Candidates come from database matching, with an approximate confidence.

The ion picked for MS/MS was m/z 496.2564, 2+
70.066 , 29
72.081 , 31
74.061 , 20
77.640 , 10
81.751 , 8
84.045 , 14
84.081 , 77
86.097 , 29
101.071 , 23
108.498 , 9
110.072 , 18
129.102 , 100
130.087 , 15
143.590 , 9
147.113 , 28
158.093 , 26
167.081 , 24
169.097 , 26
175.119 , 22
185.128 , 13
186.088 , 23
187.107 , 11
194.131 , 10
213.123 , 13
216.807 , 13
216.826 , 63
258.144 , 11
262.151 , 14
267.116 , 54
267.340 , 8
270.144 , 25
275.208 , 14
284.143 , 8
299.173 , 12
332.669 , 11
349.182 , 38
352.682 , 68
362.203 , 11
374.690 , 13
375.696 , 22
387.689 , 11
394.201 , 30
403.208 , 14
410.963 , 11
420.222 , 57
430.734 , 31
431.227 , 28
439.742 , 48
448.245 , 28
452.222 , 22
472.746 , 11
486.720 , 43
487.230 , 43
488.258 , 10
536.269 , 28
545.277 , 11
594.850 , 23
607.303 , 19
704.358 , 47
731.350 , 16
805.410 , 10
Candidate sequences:
#1 VSTPASSSQK | 99%
Modifications: none
Elemental formula: C40H70N12O17
Explained intensity: 44%
Cleavages seen: 6 of 9
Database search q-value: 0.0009
Protein: Vacuolar protein sorting-associated protein 72 homolog (Vps72, Q62481)
Position in protein: 101-110
Organism: Mus musculus
Observed mass: 990.498 Da
Fragment matches: P immonium (70.07), V immonium (72.08), T immonium (74.06), Q-NH3 immonium (84.05), K-NH3 immonium (84.08), Q immonium (101.07), y1-H2O+ (129.10), y1-NH3+ (130.09), y1+ (147.11), b2-H2O+ (169.10), b2+ (187.11), y2-NH3+ (258.14), b3-H2O+ (270.14), y7++ (352.68), y3+ (362.20), y8-H2O++ (394.20), y8++ (403.21), y4-H2O+ (431.23), y5+ (536.27), y6+ (607.30), y7+ (704.36), y8+ (805.41)

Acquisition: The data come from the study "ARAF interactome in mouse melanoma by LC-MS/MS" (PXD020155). The sample was sourced from Mus musculus. Recorded for this sample: strain: NRAS-mutated mouse melanoma cells; material: cultured melanoma cells; medium: HAM F-12 with 10% fetal bovine serum; extract: anti-ARAF immunoprecipitation, on-bead tryptic digest. Peptides were produced with trypsin as the protease. Which instrument and fragmentation? Q Exactive HF-X and HCD.